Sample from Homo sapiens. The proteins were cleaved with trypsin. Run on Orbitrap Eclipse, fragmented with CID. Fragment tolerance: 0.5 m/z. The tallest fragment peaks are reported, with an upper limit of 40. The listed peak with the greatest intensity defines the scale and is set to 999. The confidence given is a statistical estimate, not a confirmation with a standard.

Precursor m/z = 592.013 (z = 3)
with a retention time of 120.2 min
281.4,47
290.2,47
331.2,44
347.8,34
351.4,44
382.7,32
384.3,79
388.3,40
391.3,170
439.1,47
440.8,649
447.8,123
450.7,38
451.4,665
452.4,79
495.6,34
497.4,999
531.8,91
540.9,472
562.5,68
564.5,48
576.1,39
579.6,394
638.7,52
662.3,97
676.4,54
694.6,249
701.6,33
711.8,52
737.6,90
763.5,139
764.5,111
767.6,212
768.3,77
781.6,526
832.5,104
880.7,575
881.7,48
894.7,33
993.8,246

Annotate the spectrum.
451.4 y1 +K[TMTpro], 579.6 y2 +Q, 694.6 y3 +D, 347.8 y3^2, 781.6 y4 +S, 391.3 y4^2, 894.7 y5 +I, 447.8 y5^2, 767.6 b4, 880.7 b5 +L, 440.8 b5^2, 993.8 b6 +I, 497.4 b6^2, 540.9 b7^2 +S, 662.3 b9^2 +DQ, 562.5 y2-NH3, 763.5 y4-H2O, 439.1 y5-H2O^2, 452.4 y1 isotope, 881.7 b5 isotope

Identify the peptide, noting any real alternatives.
1. [TMTpro]-DIYALISDQK[TMTpro] (firm, 99%)

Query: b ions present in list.
b4, b5, b6, b7 and b9.

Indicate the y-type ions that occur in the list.
y1, y2, y3, y4 and y5.